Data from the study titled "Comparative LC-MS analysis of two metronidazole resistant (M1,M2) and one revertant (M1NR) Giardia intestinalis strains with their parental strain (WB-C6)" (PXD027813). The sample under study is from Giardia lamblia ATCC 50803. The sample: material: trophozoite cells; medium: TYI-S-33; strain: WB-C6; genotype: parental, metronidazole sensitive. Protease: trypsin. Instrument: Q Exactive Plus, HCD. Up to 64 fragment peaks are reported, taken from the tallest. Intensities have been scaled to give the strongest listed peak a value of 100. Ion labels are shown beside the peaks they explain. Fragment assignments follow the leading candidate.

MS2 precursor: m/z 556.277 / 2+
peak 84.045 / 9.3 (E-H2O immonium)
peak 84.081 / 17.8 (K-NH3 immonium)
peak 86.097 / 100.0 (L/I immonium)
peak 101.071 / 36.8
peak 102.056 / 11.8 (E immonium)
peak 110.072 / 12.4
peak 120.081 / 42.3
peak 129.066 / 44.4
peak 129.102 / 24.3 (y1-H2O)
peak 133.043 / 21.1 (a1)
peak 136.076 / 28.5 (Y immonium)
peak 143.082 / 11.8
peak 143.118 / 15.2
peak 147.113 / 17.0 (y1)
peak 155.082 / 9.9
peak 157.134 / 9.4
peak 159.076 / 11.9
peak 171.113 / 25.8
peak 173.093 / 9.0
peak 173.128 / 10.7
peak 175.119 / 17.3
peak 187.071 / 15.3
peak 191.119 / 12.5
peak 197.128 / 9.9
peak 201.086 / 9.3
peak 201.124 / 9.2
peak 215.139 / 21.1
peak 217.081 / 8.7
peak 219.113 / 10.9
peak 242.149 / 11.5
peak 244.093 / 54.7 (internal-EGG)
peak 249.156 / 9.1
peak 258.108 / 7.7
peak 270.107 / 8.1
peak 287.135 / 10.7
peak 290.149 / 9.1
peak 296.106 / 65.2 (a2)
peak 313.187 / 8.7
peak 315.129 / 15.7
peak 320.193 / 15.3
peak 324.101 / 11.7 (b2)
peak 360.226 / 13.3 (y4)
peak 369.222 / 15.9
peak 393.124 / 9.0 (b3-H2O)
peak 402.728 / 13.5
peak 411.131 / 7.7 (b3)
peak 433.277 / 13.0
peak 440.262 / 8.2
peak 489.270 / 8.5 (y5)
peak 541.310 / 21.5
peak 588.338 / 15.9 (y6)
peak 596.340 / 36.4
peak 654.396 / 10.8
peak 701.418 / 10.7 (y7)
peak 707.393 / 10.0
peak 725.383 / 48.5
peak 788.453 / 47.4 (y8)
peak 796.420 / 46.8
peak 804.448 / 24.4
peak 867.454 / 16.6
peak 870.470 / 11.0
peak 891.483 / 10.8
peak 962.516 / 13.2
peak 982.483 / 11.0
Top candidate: C(+57.02)YSIVEGGVK (0.99)
Modifications: carbamidomethylation on C1 | Molecular formula: C48H78N12O16S | Bond coverage: 6 of 9 | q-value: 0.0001 | Protein match: Cia1 (GL50803_0017550, A8BPR8) | Protein positions: 261-270 | Organism: Giardia intestinalis